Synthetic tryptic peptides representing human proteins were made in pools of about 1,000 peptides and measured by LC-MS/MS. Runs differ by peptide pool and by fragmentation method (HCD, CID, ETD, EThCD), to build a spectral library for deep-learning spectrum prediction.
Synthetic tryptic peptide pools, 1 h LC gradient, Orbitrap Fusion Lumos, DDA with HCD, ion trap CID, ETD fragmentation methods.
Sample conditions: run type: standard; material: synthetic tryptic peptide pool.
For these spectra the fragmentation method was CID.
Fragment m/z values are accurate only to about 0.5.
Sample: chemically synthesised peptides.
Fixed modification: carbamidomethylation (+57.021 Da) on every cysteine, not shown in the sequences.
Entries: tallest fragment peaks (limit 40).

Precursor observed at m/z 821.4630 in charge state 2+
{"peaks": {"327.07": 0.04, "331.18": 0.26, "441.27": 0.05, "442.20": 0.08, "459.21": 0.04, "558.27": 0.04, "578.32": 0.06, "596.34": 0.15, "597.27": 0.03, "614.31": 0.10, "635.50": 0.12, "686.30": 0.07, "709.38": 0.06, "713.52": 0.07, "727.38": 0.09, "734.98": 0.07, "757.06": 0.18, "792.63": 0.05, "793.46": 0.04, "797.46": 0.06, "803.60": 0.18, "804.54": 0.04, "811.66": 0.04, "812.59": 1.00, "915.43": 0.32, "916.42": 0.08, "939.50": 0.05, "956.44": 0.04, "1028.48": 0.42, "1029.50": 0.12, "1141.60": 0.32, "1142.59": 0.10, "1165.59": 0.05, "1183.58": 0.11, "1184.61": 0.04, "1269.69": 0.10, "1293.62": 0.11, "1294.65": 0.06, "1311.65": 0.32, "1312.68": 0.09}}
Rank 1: ESGVKIITQQVQPSK
Est. probability: 99%
Other possibilities: -
Formula: C71H124N20O24
Theoretical neutral mass: 1640.9097 Da
Cleavage: one end was not made by the enzyme
Order taken from the database: G3-V4, T8-Q9, P13-K15
Ion assignments:
y3	331.18
y4-H2O	441.27
y4-NH3	442.20
y4	459.21
y5	558.27
b6-H2O	596.34
b6	614.31
y11++	635.50
y6	686.30
b7-H2O	709.38
y13++	713.52
b7	727.38
y14++	757.06
y7-NH3	797.46
parent-H2O++	812.59
y8	915.43
y8 isotope	916.42
b9-NH3	939.50
b9	956.44
y9	1028.48
y9 isotope	1029.50
y10	1141.60
y10 isotope	1142.59
b11-H2O	1165.59
b11	1183.58
b11 isotope	1184.61
y11	1269.69
b12-H2O	1293.62
b12	1311.65
b12 isotope	1312.68